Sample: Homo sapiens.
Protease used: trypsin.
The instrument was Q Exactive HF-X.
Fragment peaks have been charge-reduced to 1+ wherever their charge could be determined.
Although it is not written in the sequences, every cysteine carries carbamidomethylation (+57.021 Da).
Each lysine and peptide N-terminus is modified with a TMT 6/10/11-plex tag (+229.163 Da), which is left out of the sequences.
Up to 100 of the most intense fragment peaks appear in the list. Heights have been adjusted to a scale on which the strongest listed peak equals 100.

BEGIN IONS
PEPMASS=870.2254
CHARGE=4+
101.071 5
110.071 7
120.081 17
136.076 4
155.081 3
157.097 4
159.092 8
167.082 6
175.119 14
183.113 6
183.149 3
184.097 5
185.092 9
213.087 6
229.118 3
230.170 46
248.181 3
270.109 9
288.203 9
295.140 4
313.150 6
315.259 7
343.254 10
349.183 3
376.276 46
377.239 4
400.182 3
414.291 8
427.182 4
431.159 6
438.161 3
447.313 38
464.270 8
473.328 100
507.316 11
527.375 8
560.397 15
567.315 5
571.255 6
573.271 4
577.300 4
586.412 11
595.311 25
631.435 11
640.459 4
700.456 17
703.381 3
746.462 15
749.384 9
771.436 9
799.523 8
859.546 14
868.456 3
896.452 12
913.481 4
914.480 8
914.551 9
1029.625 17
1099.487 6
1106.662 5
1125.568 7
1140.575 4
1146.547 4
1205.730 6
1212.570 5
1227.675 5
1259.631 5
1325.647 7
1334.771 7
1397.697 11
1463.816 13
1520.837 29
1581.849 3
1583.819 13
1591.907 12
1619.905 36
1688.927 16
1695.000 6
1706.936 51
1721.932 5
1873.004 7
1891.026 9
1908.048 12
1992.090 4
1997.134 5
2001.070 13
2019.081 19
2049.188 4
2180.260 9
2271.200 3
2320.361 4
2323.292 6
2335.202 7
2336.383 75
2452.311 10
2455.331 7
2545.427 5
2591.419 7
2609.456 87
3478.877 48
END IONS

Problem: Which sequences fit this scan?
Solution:
1. YLKNEVEEGVSPSQPSMDGILDAIAK - 0.98

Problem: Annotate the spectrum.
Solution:
101.071 Imm-Q
136.076 Imm-Y
230.170 intact tag
295.140 internal PSQ-H2O
313.150 internal PSQ
376.276 y1+
400.182 internal SPSQ
431.159 internal PSMD
447.313 y2+
560.397 y3+
631.435 y4+
746.462 y5+
859.546 y6+
1106.662 b5+
1205.730 b6+
1334.771 b7+
1463.816 b8+
1520.837 b9+
1591.907 a10+
1619.905 b10+
1688.927 b11-H2O+
1706.936 b11+
1873.004 b13-H2O+
1891.026 b13+
2001.070 b14-H2O+
2019.081 b14+